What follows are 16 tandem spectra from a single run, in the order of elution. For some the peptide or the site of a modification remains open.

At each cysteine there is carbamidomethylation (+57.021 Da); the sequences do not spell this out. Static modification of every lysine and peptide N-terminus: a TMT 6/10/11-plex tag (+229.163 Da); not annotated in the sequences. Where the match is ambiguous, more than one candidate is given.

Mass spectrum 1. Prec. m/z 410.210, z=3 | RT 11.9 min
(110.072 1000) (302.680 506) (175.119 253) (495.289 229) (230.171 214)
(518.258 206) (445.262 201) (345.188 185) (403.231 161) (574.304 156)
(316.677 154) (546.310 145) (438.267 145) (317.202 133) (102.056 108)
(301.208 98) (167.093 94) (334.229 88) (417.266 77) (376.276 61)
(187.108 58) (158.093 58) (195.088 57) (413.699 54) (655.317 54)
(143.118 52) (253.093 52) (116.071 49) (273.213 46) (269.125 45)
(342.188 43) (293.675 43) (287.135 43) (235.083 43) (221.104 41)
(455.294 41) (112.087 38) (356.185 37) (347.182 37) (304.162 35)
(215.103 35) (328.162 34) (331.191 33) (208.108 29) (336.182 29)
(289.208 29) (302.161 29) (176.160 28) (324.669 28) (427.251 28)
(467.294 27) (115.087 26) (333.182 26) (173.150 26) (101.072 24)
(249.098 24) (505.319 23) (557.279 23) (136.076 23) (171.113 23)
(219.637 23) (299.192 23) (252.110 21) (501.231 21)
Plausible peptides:
- SQEHDVER | 99%
Share of listed intensity explained: 57%
Bond coverage: 7 of 7
Protein: Histidine-rich carboxyl terminus protein 1 (Hrct1, Q9D6B9)
Measured neutral mass: 1227.608 Da
Order taken from the database: none
Annotation: 101.07 (imm Q), 102.06 (imm E), 110.07 (imm H), 112.09 (imm R-NH3), 158.09 (y1-NH3), 175.12 (y1), 187.11 (internal DV-CO), 215.10 (internal DV), 230.17 (intact tag), 253.09 (internal HD), 287.14 (y2-NH3), 289.21 (a1), 304.16 (y2), 317.20 (b1), 328.16 (y5++), 347.18 (b4-H2O++), 356.19 (b4++), 403.23 (y3), 413.70 (b5++), 417.27 (a2), 427.25 (b2-H2O), 445.26 (b2), 501.23 (y4-NH3), 518.26 (y4), 546.31 (a3), 557.28 (b3-NH3), 574.30 (b3), 655.32 (y5)

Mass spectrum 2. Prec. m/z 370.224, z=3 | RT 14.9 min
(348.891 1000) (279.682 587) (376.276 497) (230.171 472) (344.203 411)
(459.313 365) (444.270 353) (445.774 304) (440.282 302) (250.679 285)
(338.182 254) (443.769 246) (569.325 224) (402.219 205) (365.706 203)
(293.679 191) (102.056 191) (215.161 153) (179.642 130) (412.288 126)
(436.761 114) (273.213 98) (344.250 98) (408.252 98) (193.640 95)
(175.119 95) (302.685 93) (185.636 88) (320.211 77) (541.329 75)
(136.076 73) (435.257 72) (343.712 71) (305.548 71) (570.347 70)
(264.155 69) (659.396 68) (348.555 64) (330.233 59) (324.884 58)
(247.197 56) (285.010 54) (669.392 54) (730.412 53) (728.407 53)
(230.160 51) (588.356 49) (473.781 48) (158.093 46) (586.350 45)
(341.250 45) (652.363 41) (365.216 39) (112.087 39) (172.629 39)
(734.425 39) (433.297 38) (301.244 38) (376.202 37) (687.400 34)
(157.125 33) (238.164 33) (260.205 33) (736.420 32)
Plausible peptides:
- ARTYRGR | 80%
Measured neutral mass: 1107.650 Da
Annotation: 112.09 (imm R-NH3), 136.08 (imm Y), 158.09 (y1-NH3), 175.12 (y1), 230.17 (intact tag), 273.21 (a1), 279.68 (b3++), 440.28 (b2-NH3), 541.33 (b3-NH3), 652.36 (y5)

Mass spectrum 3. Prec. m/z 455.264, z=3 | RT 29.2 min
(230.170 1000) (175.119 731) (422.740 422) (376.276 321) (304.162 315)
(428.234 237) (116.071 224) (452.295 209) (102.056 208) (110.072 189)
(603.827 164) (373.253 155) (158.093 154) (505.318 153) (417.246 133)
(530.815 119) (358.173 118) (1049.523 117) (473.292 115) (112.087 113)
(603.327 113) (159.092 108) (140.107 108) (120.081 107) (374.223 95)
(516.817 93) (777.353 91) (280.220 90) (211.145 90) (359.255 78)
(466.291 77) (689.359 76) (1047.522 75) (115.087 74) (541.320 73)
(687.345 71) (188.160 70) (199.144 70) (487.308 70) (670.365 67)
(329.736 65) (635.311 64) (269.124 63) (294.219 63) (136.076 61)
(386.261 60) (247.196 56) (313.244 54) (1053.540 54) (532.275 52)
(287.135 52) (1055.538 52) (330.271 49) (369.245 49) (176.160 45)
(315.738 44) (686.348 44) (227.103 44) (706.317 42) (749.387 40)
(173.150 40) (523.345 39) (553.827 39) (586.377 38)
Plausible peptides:
- KASWEER | 99%
Share of listed intensity explained: 41%
Bond coverage: 6 of 6
Measured neutral mass: 1362.770 Da
Order taken from the database: none
Annotation: 102.06 (imm E), 112.09 (imm R-NH3), 158.09 (y1-NH3), 159.09 (imm W), 175.12 (y1), 230.17 (intact tag), 287.14 (y2-NH3), 294.22 (b1++), 304.16 (y2), 329.74 (b2++), 373.25 (b3++), 466.29 (b4++), 530.82 (b5++), 706.32 (y5), 777.35 (y6)

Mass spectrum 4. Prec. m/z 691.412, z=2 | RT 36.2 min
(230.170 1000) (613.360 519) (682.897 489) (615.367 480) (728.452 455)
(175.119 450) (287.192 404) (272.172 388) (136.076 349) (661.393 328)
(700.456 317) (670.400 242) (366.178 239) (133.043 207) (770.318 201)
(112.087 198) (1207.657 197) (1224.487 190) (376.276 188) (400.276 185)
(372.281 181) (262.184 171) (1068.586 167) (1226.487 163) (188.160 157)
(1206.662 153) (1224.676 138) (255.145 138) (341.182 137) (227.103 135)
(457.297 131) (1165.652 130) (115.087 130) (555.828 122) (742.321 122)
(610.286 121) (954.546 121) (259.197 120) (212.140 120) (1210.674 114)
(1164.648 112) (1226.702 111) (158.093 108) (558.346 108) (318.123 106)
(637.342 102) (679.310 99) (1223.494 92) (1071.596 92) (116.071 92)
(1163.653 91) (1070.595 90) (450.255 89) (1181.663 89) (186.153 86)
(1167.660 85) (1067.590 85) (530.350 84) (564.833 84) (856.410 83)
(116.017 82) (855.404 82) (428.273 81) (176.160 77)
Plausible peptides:
- GLGTGLPERPR | 99%
Share of listed intensity explained: 47%
Bond coverage: 9 of 10
Protein: Junctophilin-2 (Jph2, Q9ET78)
Measured neutral mass: 1380.809 Da
Order taken from the database: P7-E8
Annotation: 112.09 (imm R-NH3), 158.09 (y1-NH3), 175.12 (y1), 230.17 (intact tag), 255.15 (y2-NH3), 259.20 (a1), 272.17 (y2), 287.19 (b1), 372.28 (a2), 400.28 (b2), 428.27 (y3), 457.30 (b3), 530.35 (a4), 555.83 (b9++), 558.35 (b4), 615.37 (b5), 637.34 (y5-NH3), 682.90 (parent-NH3++), 700.46 (a6), 728.45 (b6), 954.55 (b8)

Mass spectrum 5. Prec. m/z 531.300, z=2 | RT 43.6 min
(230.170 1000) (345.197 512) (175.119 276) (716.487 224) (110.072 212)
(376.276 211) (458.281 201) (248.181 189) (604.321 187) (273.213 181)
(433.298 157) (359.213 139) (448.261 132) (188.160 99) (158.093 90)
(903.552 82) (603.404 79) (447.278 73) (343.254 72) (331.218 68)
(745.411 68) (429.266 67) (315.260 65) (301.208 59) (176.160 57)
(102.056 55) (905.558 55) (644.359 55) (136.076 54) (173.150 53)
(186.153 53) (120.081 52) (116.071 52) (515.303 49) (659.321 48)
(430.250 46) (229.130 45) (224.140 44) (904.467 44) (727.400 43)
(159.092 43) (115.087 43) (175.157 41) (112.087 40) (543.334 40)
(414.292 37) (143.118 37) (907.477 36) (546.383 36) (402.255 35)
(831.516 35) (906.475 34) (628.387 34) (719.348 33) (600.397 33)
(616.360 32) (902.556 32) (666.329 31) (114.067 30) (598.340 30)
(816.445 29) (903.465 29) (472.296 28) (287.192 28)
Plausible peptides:
- IDWTAAR | 90%
Share of listed intensity explained: 37%
Bond coverage: 6 of 6
Protein: Resistin (Retn, Q99P87)
Measured neutral mass: 1060.585 Da
Order taken from the database: none
Annotation: 112.09 (imm R-NH3), 158.09 (y1-NH3), 159.09 (imm W), 175.12 (y1), 229.13 (y2-NH3), 230.17 (intact tag), 315.26 (a1), 343.25 (b1), 458.28 (b2), 604.32 (y5), 616.36 (a3), 644.36 (b3), 719.35 (y6), 727.40 (b4-H2O), 745.41 (b4), 816.45 (b5)

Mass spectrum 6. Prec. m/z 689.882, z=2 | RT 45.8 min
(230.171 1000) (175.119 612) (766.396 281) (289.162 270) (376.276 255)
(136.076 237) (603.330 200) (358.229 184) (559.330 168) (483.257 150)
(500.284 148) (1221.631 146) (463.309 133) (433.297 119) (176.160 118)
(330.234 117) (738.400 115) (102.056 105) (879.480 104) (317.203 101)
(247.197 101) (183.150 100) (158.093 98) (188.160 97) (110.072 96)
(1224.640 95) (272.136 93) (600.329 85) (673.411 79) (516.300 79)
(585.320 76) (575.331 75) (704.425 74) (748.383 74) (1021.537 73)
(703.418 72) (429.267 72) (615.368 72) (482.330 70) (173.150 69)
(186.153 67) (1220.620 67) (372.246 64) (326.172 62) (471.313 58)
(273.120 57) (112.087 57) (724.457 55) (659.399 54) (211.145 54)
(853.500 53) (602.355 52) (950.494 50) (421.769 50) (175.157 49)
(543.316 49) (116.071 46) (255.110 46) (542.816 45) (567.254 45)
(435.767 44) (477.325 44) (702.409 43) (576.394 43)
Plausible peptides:
- QASSYIPLDR | 99%
Share of listed intensity explained: 53%
Bond coverage: 7 of 9
Protein: Large ribosomal subunit protein mL62 (Mrpl58, Q8R035)
Measured neutral mass: 1377.749 Da
Order taken from the database: P7-D9
Annotation: 112.09 (imm R-NH3), 136.08 (imm Y), 158.09 (y1-NH3), 175.12 (y1), 230.17 (intact tag), 272.14 (y2-H2O), 273.12 (y2-NH3), 326.17 (internal PLD), 330.23 (a1), 358.23 (b1), 429.27 (b2), 483.26 (y4-NH3), 500.28 (y4), 516.30 (b3), 585.32 (b4-H2O), 603.33 (b4), 738.40 (a5), 748.38 (b5-H2O), 766.40 (b5), 879.48 (b6), 950.49 (y8), 1021.54 (y9)

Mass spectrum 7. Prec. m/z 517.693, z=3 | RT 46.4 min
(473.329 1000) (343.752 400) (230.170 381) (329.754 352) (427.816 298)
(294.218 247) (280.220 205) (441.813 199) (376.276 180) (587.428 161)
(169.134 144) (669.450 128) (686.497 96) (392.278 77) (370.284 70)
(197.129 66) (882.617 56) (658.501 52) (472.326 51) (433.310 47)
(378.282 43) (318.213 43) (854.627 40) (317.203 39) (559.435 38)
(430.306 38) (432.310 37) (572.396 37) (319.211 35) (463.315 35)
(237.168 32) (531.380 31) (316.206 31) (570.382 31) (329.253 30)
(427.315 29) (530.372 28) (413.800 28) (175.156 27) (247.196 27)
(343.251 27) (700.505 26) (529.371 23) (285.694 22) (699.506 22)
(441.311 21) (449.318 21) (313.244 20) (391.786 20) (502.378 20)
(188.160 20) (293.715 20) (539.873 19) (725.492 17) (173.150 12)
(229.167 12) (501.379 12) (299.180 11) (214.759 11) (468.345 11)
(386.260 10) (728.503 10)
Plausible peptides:
- KVPVPVPK | 99%
Share of listed intensity explained: 64%
Bond coverage: 7 of 7
Protein: Titin (Ttn, A2ASS6)
Measured neutral mass: 1550.057 Da
Order taken from the database: none
Annotation: 169.13 (internal VP-CO), 197.13 (internal VP), 230.17 (intact tag), 237.17 (y2++), 294.22 (b1++), 343.75 (b2++), 376.28 (y1), 392.28 (b3++), 441.81 (b4++), 473.33 (y2), 539.87 (b6++), 559.44 (a1), 572.40 (y3), 587.43 (b1), 658.50 (a2), 669.45 (y4), 686.50 (b2), 854.63 (a4), 882.62 (b4)

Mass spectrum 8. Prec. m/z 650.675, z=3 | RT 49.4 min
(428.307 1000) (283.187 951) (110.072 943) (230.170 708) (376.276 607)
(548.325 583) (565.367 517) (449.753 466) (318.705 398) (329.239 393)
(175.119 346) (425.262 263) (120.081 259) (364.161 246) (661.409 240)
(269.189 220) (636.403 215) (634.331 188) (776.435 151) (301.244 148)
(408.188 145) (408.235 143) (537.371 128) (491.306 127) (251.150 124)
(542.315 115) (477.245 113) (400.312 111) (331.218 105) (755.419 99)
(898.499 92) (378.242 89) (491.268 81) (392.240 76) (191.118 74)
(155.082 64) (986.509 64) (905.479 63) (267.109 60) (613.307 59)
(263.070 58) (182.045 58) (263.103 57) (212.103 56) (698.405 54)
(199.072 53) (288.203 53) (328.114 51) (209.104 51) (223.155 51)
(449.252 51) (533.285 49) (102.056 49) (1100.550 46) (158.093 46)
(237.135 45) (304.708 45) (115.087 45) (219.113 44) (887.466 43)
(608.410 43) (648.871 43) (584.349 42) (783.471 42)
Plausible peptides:
- VVHAFDM(ox)EDLGDK | 99%
Share of listed intensity explained: 73%
Bond coverage: 12 of 12
Protein: CDGSH iron-sulfur domain-containing protein 1 (Cisd1, Q91WS0)
Measured neutral mass: 1949.003 Da
Order taken from the database: none
Annotation: 102.06 (imm E), 110.07 (imm H), 120.08 (imm F), 191.12 (internal AF-CO), 209.10 (internal HA), 219.11 (internal AF), 230.17 (intact tag), 237.14 (internal VH), 263.07 (internal DM(ox)), 263.10 (internal FD), 283.19 (b3++), 301.24 (a1), 318.71 (b4++), 329.24 (b1), 376.28 (y1), 392.24 (b5++), 400.31 (a2), 428.31 (b2), 449.75 (b6++), 491.31 (y2), 537.37 (a3), 548.33 (y3), 565.37 (b3), 608.41 (a4), 636.40 (b4), 661.41 (y4), 776.44 (y5), 783.47 (b5), 887.47 (y6-H2O), 898.50 (b6), 905.48 (y6)

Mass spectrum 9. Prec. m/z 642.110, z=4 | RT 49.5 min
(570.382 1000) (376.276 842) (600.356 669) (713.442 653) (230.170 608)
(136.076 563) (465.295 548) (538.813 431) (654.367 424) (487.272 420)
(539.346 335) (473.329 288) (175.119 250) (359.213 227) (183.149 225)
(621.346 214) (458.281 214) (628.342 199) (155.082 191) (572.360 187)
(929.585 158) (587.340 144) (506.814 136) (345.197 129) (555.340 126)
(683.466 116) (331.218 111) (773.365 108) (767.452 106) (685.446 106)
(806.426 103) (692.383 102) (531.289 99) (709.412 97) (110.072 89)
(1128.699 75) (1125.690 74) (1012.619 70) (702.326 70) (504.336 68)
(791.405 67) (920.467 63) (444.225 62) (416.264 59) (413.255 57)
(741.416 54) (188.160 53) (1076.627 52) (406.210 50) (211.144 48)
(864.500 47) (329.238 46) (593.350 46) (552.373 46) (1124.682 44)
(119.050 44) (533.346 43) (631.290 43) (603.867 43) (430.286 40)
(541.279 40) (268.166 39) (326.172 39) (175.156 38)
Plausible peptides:
- VKQDM(ox)PPPGGYGPIDYK | 99%
Share of listed intensity explained: 39%
Bond coverage: 10 of 16
Protein: NADH dehydrogenase [ubiquinone] 1 alpha subcomplex subunit 13 (Ndufa13, Q9ERS2)
Measured neutral mass: 2564.411 Da
Order taken from the database: K2-D4, P7-G10, Y11-G12
Annotation: 136.08 (imm Y), 230.17 (intact tag), 268.17 (internal GPI), 326.17 (internal PID), 329.24 (b1), 376.28 (y1), 406.21 (internal PPPGG), 465.30 (b4++), 538.81 (b5++), 539.35 (y2), 587.34 (b6++), 654.37 (y3), 741.42 (b10++), 767.45 (y4), 864.50 (y5), 929.59 (b4), 1012.62 (b5-CH4SO), 1076.63 (b5)
Probably co-isolated: EQLLPPK, 2+, precursor 641.91. Ions: 473.33 (y2), 487.27 (b2), 570.38 (y3), 600.36 (b3), 683.47 (y4), 713.44 (b4)

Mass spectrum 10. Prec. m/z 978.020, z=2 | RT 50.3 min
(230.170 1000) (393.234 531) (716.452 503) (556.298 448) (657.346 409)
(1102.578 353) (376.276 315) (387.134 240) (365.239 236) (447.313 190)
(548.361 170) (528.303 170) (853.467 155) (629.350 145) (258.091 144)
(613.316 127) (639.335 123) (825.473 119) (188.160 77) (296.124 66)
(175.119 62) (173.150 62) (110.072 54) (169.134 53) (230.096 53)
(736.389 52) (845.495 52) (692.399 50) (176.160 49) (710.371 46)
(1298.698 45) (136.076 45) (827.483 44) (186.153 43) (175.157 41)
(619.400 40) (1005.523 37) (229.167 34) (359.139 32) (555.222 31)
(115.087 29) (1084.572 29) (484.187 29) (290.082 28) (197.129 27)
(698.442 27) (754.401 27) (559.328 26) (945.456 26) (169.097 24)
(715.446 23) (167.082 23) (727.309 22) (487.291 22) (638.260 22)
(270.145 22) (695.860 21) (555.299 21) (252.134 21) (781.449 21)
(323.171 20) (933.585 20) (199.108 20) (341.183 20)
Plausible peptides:
- YYTPVPCEPATAK | 99%
Share of listed intensity explained: 85%
Bond coverage: 12 of 12
Protein: Signal transducer and activator of transcription 5B (Stat5b, P42232)
Measured neutral mass: 1954.025 Da
Order taken from the database: none
Annotation: 136.08 (imm Y), 169.10 (internal PA), 169.13 (internal PV-CO), 197.13 (internal PV), 199.11 (internal TP), 230.10 (internal PC-CO), 230.17 (intact tag), 252.13 (internal PAT-H2O), 258.09 (internal PC), 270.15 (internal PAT), 290.08 (internal CE), 341.18 (internal PATA), 365.24 (a1), 376.28 (y1), 387.13 (internal PCE), 393.23 (b1), 447.31 (y2), 484.19 (internal PCEP), 528.30 (a2), 548.36 (y3), 555.22 (internal PCEPA), 556.30 (b2), 619.40 (y4), 629.35 (a3), 639.34 (b3-H2O), 657.35 (b3), 698.44 (y5-H2O), 716.45 (y5), 736.39 (b4-H2O), 754.40 (b4), 825.47 (a5), 827.48 (y6-H2O), 845.50 (y6), 853.47 (b5), 1005.52 (y7), 1084.57 (y8-H2O), 1102.58 (y8), 1298.70 (y10)

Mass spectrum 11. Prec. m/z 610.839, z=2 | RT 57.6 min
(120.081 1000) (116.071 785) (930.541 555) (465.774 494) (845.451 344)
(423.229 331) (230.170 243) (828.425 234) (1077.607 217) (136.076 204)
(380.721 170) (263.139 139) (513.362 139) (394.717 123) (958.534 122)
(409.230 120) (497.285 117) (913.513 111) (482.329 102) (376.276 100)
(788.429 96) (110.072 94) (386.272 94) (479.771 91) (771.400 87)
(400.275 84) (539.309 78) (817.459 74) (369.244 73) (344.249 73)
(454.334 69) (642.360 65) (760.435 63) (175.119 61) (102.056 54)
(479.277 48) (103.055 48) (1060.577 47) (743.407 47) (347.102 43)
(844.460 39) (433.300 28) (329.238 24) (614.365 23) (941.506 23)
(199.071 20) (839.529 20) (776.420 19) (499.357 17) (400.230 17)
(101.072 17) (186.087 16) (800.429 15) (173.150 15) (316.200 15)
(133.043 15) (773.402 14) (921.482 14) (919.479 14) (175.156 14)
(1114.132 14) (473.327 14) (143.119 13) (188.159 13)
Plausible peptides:
- RICEGLFP | 99%
Share of listed intensity explained: 63%
Bond coverage: 6 of 7
Protein: Phosphomannomutase 2 (Pmm2, Q9Z2M7)
Measured neutral mass: 1219.663 Da
Order taken from the database: C3-E4
Annotation: 102.06 (imm E), 116.07 (y1), 120.08 (imm F), 133.04 (imm C(cam)), 230.17 (intact tag), 263.14 (y2), 347.10 (internal CEG), 386.27 (b1), 394.72 (b4++), 423.23 (b5++), 479.77 (b6++), 482.33 (b2-NH3), 499.36 (b2), 642.36 (b3-NH3), 760.44 (a4), 771.40 (b4-NH3), 788.43 (b4), 817.46 (a5), 828.43 (b5-NH3), 845.45 (b5), 930.54 (a6), 941.51 (b6-NH3), 958.53 (b6)

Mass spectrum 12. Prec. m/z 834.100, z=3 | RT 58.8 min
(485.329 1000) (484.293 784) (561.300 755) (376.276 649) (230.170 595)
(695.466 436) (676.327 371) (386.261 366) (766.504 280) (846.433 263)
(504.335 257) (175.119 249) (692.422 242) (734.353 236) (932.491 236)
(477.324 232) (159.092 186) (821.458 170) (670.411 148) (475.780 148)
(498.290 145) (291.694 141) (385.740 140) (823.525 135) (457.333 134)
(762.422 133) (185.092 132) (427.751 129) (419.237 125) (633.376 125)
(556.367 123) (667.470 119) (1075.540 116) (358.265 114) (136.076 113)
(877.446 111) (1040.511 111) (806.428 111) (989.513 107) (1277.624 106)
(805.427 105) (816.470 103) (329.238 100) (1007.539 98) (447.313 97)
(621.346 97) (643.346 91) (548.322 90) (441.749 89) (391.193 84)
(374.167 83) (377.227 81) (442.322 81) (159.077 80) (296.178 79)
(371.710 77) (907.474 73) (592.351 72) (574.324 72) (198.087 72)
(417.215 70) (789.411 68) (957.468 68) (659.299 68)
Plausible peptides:
- LACCVVGTSSSAAWESQTK | 90%
Share of listed intensity explained: 24%
Bond coverage: 9 of 18
Protein: Extracellular superoxide dismutase [Cu-Zn] (Sod3, O09164)
Measured neutral mass: 2499.278 Da
Order taken from the database: L1-C3, T8-A13, S16-Q17
Annotation: 159.09 (imm W), 230.17 (intact tag), 358.27 (y1-H2O), 376.28 (y1), 477.32 (y2), 574.32 (b3), 692.42 (y4), 734.35 (b4), 821.46 (y5), 932.49 (b6), 989.51 (b7), 1007.54 (y6)

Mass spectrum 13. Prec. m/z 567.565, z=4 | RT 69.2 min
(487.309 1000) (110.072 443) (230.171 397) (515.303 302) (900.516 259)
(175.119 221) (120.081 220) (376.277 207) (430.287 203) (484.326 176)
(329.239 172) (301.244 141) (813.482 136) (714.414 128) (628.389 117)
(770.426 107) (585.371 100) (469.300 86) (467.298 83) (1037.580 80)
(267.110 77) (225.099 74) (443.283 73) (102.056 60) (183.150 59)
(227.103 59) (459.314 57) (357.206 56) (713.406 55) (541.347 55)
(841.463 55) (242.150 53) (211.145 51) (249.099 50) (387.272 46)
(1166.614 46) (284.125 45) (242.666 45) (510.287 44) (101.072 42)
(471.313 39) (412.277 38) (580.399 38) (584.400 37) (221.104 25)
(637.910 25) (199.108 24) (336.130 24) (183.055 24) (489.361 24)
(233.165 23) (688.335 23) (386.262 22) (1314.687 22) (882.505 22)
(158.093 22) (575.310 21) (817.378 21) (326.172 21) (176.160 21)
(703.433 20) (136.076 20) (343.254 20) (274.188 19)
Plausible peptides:
- VTGPEGALFEHSVETPLVR | 99%
Share of listed intensity explained: 79%
Bond coverage: 16 of 18
Protein: Gamma-sarcoglycan (Sgcg, P82348)
Measured neutral mass: 2266.231 Da
Order taken from the database: P4-E5, L8-F9
Annotation: 102.06 (imm E), 110.07 (imm H), 120.08 (imm F), 158.09 (y1-NH3), 175.12 (y1), 183.15 (internal PL-CO), 199.11 (internal TP), 211.15 (internal PL), 225.10 (internal HS), 227.10 (internal PE), 230.17 (intact tag), 242.15 (internal GAL), 242.67 (y4++), 249.10 (internal EH-H2O), 267.11 (internal EH), 274.19 (y2), 284.13 (internal GPE), 301.24 (a1), 329.24 (b1), 387.27 (y3), 412.28 (b2-H2O), 430.29 (b2), 459.31 (a3), 467.30 (y4-NH3), 469.30 (b3-H2O), 484.33 (y4), 487.31 (b3), 510.29 (y9-H2O++), 585.37 (y5), 713.41 (b5), 714.41 (y6), 770.43 (b6), 813.48 (y7), 841.46 (b7), 882.51 (y8-H2O), 900.52 (y8), 1037.58 (y9), 1166.61 (y10)

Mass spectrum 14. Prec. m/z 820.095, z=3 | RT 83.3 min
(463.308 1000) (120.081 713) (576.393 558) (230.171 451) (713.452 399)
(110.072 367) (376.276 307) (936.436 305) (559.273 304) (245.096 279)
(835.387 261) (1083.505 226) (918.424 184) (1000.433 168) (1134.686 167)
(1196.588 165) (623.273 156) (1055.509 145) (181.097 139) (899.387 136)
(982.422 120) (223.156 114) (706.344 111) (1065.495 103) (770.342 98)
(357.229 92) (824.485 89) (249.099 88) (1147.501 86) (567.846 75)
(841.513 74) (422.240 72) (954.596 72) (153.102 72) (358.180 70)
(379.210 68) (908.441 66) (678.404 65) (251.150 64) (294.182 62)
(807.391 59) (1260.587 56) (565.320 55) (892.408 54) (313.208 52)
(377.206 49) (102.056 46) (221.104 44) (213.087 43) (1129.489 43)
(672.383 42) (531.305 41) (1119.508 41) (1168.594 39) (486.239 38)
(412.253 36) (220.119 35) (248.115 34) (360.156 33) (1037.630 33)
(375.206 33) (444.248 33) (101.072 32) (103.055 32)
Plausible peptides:
- M(ox)MDFETFLPM(ox)LQHISK | 90%
- MM(ox)DFETFLPM(ox)LQHISK | 10%
Too few site-determining ions to place the modification firmly.
Share of listed intensity explained: 82%
Bond coverage: 13 of 15
Protein: Myosin light chain 3 (Myl3, P09542)
Measured neutral mass: 2457.263 Da
Order taken from the database: M2-D3, P9-M10
Annotation (first sequence): 101.07 (imm Q), 102.06 (imm E), 110.07 (imm H), 120.08 (imm F), 223.16 (y2-H2O++), 230.17 (intact tag), 245.10 (internal PM(ox)), 251.15 (internal HI), 357.23 (y4++), 358.18 (internal LPM(ox)), 376.28 (y1), 377.21 (b1), 379.21 (internal LQH), 412.25 (y5-H2O++), 444.25 (b2-CH4SO), 463.31 (y2), 486.24 (internal PM(ox)LQ), 559.27 (b3-CH4SO), 576.39 (y3), 623.27 (b3), 706.34 (b4-CH4SO), 713.45 (y4), 770.34 (b4), 824.49 (y5-NH3), 835.39 (b5-CH4SO), 841.51 (y5), 899.39 (b5), 936.44 (b6-CH4SO), 954.60 (y6), 982.42 (b6-H2O), 1000.43 (b6), 1037.63 (y7-CH4SO), 1083.51 (b7-CH4SO), 1119.51 (a7), 1129.49 (b7-H2O), 1134.69 (y8-CH4SO), 1147.50 (b7), 1196.59 (b8-CH4SO), 1260.59 (b8)

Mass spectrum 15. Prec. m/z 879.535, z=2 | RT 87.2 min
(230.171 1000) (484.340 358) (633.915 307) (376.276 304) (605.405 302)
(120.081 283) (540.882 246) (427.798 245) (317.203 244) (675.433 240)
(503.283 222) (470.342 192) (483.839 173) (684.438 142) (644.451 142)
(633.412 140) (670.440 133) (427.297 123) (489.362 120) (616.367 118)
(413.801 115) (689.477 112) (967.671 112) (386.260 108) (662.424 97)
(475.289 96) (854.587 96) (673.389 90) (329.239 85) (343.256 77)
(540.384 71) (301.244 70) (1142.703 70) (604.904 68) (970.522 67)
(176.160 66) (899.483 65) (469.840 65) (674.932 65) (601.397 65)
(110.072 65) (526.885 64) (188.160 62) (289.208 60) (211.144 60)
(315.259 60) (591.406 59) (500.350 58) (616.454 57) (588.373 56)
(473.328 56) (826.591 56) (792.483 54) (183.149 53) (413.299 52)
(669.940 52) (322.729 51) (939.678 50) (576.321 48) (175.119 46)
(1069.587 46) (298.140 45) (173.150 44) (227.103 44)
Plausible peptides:
- SWLGPEAVSLLK | 99%
Share of listed intensity explained: 34%
Bond coverage: 9 of 11
Protein: Motile sperm domain-containing protein 2 (Mospd2, Q9CWP6)
Measured neutral mass: 1757.055 Da
Order taken from the database: P5-E6, S9-L10
Annotation: 230.17 (intact tag), 289.21 (a1), 298.14 (internal PEA), 317.20 (b1), 376.28 (y1), 475.29 (a2), 489.36 (y2), 503.28 (b2), 588.37 (a3), 616.37 (b3), 673.39 (b4), 689.48 (y4), 899.48 (b6), 970.52 (b7), 1069.59 (b8), 1142.70 (y9)

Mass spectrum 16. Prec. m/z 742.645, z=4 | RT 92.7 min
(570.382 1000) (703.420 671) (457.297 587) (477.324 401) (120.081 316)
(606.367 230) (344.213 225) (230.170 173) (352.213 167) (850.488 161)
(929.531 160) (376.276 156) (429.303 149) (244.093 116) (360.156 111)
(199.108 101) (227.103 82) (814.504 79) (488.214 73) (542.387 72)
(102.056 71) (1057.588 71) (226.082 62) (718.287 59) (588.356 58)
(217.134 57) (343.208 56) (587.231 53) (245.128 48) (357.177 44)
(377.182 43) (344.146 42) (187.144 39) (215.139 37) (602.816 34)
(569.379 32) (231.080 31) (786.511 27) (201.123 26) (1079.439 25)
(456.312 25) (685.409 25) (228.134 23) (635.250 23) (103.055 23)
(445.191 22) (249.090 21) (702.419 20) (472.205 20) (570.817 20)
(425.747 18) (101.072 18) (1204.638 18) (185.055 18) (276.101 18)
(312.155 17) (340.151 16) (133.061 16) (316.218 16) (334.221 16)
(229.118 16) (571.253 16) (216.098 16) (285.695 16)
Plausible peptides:
- NIIPFDQM(ox)TIDDLNEIFPETK | 99%
Share of listed intensity explained: 92%
Bond coverage: 11 of 20
Protein: ATP synthase peripheral stalk subunit d, mitochondrial (Atp5pd, Q9DCX2)
Measured neutral mass: 2966.551 Da
Order taken from the database: P4-F5, M8-I16
Annotation: 101.07 (imm Q), 102.06 (imm E), 120.08 (imm F), 187.14 (internal TI-CO), 199.11 (internal PE-CO), 201.12 (internal ID-CO), 215.14 (internal TI), 216.10 (internal DQ-CO), 217.13 (internal PF-CO), 227.10 (internal PE), 228.13 (internal LN), 229.12 (internal ID), 230.17 (intact tag), 231.08 (internal M(ox)T-H2O), 244.09 (internal DQ), 245.13 (internal PF), 249.09 (internal M(ox)T), 276.10 (internal QM(ox)), 316.22 (a1), 343.21 (y4-H2O++), 344.15 (internal IDD), 344.21 (b1), 352.21 (y4++), 357.18 (internal LNE), 360.16 (internal PFD), 376.28 (y1), 425.75 (y5++), 429.30 (a2), 445.19 (internal TIDD), 457.30 (b2), 472.21 (internal DLNE), 477.32 (y2), 488.21 (internal PFDQ), 542.39 (a3), 570.38 (b3), 588.36 (y3-H2O), 606.37 (y3), 635.25 (internal PFDQM(ox)), 685.41 (y4-H2O), 703.42 (y4), 786.51 (a5), 814.50 (b5), 850.49 (y5), 929.53 (b6), 1057.59 (b7)

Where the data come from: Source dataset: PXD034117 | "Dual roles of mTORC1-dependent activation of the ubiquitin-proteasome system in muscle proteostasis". The sample originates from Mus musculus. Sample conditions: material: skeletal muscle. Proteins were digested with trypsin. Instrument used: Q Exactive HF.